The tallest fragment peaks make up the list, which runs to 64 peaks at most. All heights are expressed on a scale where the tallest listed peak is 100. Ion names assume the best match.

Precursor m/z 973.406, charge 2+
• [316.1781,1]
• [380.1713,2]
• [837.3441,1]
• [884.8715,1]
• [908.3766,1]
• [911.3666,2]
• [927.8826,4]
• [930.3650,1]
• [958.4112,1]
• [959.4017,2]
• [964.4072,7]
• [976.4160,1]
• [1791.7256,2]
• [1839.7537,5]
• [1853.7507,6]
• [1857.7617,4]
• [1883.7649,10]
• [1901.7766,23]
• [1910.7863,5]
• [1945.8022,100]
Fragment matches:
380.1713	y3 +HHS
316.1781	b3-H2O
964.4072	prec-H2O^2
1945.8022	prec
Shortlist:
#1 HPVSSPMTAEEGTAFHHS, carrying an aluminium ion in place of three protons (+23.958 Da) at an undetermined site 40%
#2 none of these 60%

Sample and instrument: Taxonomy: Akkermansia muciniphila ATCC BAA-835. Protease: trypsin. Spectra were acquired on timsTOF Pro.